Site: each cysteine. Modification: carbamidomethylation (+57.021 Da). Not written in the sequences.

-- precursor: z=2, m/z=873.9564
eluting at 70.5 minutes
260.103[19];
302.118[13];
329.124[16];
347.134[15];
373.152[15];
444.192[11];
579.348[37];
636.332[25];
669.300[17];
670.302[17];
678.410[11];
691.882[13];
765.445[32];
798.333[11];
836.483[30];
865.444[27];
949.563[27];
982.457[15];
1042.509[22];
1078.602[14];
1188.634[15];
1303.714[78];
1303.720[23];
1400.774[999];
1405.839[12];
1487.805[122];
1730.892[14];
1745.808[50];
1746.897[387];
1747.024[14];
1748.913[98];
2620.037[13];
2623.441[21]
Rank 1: MGASPPQELASVGYIVK
Certainty: 0.99
Close rivals: none close
Mods: none; Molecular formula: C78H127N19O24S; Mass error: -2.3 ppm; Bond coverage: 9 of 16; Protein match: Zona pellucida sperm-binding protein 4-like (LOC118492916, A0A8D0CNQ3); Residues: 348-364; Precursor neutral mass: 1745.898 Da
Assigned peaks:
y5	579.348
y6	678.410
y7	765.445
y8	836.483
y9	949.563
y10	1078.602
y12	1303.720
y13	1400.774
y14	1487.805
b3	260.103
b4	347.134
b5	444.192
b7	669.300
b8	798.333
b10	982.457
y11-H2O	1188.634
y13-H2O²⁺	691.882
b4-H2O	329.124
precursor-NH3²⁺	865.444
precursor	1746.897
int. PPQELA	636.332

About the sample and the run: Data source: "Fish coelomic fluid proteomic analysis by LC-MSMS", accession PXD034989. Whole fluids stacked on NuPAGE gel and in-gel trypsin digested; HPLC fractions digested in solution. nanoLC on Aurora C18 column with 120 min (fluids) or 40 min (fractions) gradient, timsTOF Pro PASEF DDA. Protein cleavage by trypsin. Recorded on timsTOF Pro.